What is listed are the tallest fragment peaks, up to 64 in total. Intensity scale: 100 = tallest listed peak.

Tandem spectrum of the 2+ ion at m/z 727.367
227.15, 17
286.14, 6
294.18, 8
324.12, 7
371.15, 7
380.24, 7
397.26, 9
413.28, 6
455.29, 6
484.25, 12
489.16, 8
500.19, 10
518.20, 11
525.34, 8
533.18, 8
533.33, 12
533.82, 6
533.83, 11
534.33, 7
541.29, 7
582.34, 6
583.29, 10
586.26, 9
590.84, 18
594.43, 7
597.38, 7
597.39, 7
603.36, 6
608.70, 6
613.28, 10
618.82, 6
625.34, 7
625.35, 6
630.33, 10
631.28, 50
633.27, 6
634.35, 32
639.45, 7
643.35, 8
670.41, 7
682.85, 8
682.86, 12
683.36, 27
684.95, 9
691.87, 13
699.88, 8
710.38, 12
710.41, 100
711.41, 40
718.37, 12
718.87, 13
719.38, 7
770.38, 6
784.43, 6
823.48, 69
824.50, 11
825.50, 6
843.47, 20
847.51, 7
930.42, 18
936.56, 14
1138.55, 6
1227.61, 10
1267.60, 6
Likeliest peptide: GESDELIGQKVAHA (99%)
Modifications: none
Bond coverage: 10 of 13
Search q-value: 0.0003
Protein match: Triosephosphate isomerase (TPI1, P60174)
Location: 104-117
Species: Homo sapiens
Neutral mass: 1452.719 Da
Cleavage: one end was not made by the enzyme
Assigned peaks: {"710.41": "y7", "823.48": "y8", "631.28": "b6", "711.41": "y7 iso1", "634.35": "y12++", "590.84": "y11++", "227.15": "y2", "936.56": "y9", "718.37": "precursor-H2O++", "682.86": "b13++", "533.33": "y10++", "824.50": "y8 iso1", "518.20": "b5", "1227.61": "b12", "500.19": "b5-H2O", "613.28": "b6-H2O", "397.26": "y4", "525.34": "y5", "371.15": "b4-H2O", "625.34": "y12-H2O++", "380.24": "y4-NH3", "603.36": "a6", "1267.60": "y12", "1138.55": "b11-H2O"}

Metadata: The biological material was derived from Homo sapiens. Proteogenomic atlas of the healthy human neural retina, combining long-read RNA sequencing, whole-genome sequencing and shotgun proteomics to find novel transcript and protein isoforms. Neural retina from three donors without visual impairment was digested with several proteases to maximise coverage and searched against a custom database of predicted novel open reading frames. Sample details: material: neural retina; clinical group: healthy (no visual impairment). Proteolysis was carried out with chymotrypsin. MS used: timsTOF Pro 2. Expect fragment mass errors of up to 0.5 m/z.